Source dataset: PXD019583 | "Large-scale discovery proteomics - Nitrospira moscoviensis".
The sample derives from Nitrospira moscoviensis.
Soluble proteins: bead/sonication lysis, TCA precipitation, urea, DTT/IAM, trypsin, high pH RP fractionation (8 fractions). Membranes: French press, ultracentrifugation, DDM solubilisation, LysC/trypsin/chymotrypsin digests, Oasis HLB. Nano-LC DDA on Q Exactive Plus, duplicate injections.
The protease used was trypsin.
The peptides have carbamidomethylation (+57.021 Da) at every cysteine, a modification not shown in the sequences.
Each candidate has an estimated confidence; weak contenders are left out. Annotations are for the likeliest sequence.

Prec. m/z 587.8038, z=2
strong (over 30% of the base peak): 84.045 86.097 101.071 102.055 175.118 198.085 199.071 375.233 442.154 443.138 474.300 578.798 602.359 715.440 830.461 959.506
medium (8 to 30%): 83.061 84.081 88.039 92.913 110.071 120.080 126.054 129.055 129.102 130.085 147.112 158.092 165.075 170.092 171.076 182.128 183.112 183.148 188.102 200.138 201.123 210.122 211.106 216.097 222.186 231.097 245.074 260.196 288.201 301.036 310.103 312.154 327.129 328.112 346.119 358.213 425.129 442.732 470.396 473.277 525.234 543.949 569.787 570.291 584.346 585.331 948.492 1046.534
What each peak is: y1 (175.12); y2 (288.20); y3 (375.23); y4 (474.30); y5 (602.36); y6 (715.44); y7 (830.46); y8 (959.51); y9 (1046.53); b2 (216.10); y1-NH3 (158.09); y5-H2O (584.35); y5-NH3 (585.33); b2-H2O (198.09); b2-NH3 (199.07); b3-H2O (327.13); b3-NH3 (328.11); b4-H2O (442.15); b4-NH3 (443.14); a1 (101.07); a2 (188.10); p-H2O²⁺ (578.80); int. SL-H2O (183.11); int. SL (201.12); int. ED (245.07); imm(E-H2O) (84.05); imm(L/I) (86.10); imm(D) (88.04); imm(E) (102.06)
Assignment: QSEDLQVSLR
Reliability: secure, 99%
Also possible: none close
Mods: none | Formula: C48H83N15O19 | Calculated mass: 1173.5990 Da | Mass error: -5.0 ppm | Bond coverage: 9 of 9 | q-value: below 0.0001 | Source protein: Periplasmic heavy metal sensor (NITMOv2_3763, A0A0K2GH25) | Neutral mass: 1173.593 Da | Order not shown by the fragments: none